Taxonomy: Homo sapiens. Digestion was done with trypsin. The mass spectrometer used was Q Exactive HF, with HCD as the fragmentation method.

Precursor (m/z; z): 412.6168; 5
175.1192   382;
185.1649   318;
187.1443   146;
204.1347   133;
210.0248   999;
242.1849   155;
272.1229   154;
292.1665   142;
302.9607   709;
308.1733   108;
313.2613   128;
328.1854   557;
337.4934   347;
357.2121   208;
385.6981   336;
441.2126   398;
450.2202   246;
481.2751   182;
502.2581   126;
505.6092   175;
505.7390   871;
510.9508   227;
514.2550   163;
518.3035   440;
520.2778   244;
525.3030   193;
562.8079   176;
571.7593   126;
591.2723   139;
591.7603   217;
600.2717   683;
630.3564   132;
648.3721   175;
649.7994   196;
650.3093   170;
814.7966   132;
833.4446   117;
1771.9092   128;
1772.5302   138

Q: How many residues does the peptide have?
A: A total of 18 residues.

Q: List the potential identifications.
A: LKDYKLVGDQEDHGSAKR
Conf.: 99%

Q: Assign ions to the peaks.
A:
| m/z | ion |
|---|---|
| 505.7390 | y9-NH3(2+) |
| 600.2717 | y11(2+) |
| 328.1854 | y6(2+) |
| 518.3035 | y5 |
| 441.2126 | y8-H2O(2+) |
| 175.1192 | y1 |
| 385.6981 | y7(2+) |
| 450.2202 | y8(2+) |
| 520.2778 | b4 |
| 591.7603 | y11-NH3(2+) |
| 357.2121 | b3 |
| 649.7994 | y12(2+) |
| 648.3721 | b5 |
| 514.2550 | y9(2+) |
| 242.1849 | b2 |
| 272.1229 | internal VGD |
| 292.1665 | internal YK |
| 591.2723 | y11-H2O(2+) |
| 630.3564 | b5-H2O |
| 502.2581 | b4-H2O |
| 571.7593 | y10(2+) |

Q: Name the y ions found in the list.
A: y1, y5, y6, y7, y8, y9, y10, y11 and y12.